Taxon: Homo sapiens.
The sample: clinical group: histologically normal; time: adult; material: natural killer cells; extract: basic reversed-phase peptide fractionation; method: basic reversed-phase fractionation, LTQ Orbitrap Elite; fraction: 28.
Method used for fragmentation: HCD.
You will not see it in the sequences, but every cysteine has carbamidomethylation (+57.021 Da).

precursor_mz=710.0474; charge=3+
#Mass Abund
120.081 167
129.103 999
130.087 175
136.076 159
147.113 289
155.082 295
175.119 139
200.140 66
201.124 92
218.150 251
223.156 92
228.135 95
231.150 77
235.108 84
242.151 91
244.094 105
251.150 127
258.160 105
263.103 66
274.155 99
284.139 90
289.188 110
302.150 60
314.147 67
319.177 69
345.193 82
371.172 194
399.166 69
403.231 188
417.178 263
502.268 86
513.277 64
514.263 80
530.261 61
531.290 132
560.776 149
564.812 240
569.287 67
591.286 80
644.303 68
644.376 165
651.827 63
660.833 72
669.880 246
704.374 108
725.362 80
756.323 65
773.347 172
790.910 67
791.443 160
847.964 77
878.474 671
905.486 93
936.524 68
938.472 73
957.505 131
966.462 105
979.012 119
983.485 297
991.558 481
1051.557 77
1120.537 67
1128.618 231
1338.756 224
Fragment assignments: 120.081 Imm-F, 129.103 y1-18, 130.087 y1-17, 147.113 y1, 200.140 y2-18, 201.124 y2-17, 218.150 y2, 223.156 LH-28 internal, 228.135 LN internal, 235.108 SF internal, 242.151 LQ internal, 244.094 NE internal, 251.150 LH internal, 263.103 FD internal, 289.188 y3, 302.150 b2-17, 314.147 QNA internal, 319.177 b2, 403.231 y4, 417.178 b3-17, 514.263 y5-17, 530.261 b4-17, 531.290 y5, 560.776 b9-17^2, 564.812 y10^2, 569.287 b9^2, 644.303 b5-17, 644.376 y6, 660.833 b11-17^2, 669.880 y12^2, 704.374 precursor-17^3, 773.347 b6-17, 790.910 b13-17^2, 791.443 y7, 847.964 y15^2, 878.474 y8, 905.486 y16^2, 979.012 y17^2, 983.485 b8-17, 991.558 y9, 1120.537 b9-17, 1128.618 y10, 1338.756 y12
Possible sequences:
- (carb)-KFDLNEPLHLSFLQNAAK | 0.99
PTMs: carbamylation on the N-terminus
Formula: C97H150N26O28
Cleavages seen: 14 of 17
Protein's organism: Homo sapiens
Precursor neutral mass: 2127.120 Da
Residues the ladder does not order: L4-E6, P7-L8